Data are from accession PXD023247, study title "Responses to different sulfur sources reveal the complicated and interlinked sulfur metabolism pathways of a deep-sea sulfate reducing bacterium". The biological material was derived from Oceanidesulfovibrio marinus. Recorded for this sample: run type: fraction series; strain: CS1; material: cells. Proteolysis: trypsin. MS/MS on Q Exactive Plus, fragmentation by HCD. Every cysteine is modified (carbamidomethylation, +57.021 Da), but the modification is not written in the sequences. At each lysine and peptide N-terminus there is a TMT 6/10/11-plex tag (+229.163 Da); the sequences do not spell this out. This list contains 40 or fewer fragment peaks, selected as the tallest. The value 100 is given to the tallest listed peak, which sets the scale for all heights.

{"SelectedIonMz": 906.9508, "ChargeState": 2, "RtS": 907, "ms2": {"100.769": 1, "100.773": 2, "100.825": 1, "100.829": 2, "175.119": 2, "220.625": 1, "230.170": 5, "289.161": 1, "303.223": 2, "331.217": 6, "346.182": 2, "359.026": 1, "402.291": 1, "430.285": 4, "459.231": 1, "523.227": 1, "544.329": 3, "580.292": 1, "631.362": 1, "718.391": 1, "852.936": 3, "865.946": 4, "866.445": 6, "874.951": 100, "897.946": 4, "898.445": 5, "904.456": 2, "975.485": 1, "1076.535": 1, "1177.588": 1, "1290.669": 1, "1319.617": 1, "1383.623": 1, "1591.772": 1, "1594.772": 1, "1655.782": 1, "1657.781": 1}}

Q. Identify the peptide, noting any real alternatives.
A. TVNSSGEATTISM(+15.99)GGR
Match confidence: very strong, 99%

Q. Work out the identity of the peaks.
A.
* 175.119 = y1
* 230.170 = tag ion
* 289.161 = y3
* 303.223 = a1
* 331.217 = b1
* 402.291 = a2
* 430.285 = b2
* 459.231 = y5-CH4SO
* 523.227 = y5
* 544.329 = b3
* 631.362 = b4
* 718.391 = b5
* 874.951 = precursor-CH4SO++
* 897.946 = precursor-H2O++
* 898.445 = precursor-H2O++ M+1
* 904.456 = b7
* 975.485 = b8
* 1076.535 = b9
* 1177.588 = b10
* 1290.669 = b11
* 1319.617 = y14-CH4SO
* 1383.623 = y14

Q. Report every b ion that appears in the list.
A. b1, b2, b3, b4, b5, b7, b8, b9, b10 and b11.